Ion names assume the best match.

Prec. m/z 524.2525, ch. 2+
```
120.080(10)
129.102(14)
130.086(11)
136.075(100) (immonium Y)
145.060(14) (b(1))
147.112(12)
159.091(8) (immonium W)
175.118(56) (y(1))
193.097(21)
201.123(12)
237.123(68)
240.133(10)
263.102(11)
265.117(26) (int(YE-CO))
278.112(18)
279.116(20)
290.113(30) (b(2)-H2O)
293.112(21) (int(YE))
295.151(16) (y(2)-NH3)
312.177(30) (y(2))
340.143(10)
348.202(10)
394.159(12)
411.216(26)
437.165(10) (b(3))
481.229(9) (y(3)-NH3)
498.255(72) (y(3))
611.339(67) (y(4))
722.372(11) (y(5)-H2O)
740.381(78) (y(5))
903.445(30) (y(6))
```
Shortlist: {"[Carbamyl]-TYEIWHR": "high, 99%"}
Modifications: carbamylation on the N-terminus; Formula: C48H66N14O13; Monoisotopic mass: 1046.4934 Da; Mass error: -2.8 ppm; Matched intensity: 68%; Protein match: Chromodomain-helicase-DNA-binding protein 4 (CHD4, Q14839); Residues: 1725-1731; Organism: Homo sapiens

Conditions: Sample origin: Homo sapiens. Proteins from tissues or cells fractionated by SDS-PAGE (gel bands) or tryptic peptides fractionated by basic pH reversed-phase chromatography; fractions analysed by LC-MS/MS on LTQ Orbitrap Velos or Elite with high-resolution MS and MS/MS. Sample conditions: clinical group: histologically normal; time: adult; material: monocytes; extract: basic reversed-phase peptide fractionation; method: basic reversed-phase fractionation, LTQ Orbitrap Elite; fraction: 07. The peptides come from proteins digested with trypsin. The spectra were recorded with HCD fragmentation.